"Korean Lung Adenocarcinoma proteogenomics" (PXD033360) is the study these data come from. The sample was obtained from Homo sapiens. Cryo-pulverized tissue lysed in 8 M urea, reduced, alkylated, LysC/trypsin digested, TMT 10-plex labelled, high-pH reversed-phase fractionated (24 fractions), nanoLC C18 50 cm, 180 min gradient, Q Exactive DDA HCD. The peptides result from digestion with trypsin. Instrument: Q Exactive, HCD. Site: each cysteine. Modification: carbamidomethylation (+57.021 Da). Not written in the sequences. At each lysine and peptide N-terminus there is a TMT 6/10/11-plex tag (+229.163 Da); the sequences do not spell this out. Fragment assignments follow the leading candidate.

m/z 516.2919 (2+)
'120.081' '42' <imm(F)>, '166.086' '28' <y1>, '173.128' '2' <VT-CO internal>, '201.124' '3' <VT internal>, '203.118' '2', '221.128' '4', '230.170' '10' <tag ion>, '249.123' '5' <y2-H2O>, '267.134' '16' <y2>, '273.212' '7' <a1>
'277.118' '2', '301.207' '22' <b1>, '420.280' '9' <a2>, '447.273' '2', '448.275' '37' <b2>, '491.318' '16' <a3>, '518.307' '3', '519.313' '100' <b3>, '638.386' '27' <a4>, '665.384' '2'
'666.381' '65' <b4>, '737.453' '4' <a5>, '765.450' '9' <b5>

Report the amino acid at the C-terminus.
Phenylalanine, i.e. F.

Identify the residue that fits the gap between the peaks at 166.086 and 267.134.
Observed difference: 101.048. Matching residue: threonine (T). Residue mass: 101.048.

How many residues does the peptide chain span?
Length: 7 residues.

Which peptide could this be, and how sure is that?
AFAFVTF
Chance of being right: 99%
Also possible: none found

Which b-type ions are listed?
b1, b2, b3, b4 and b5.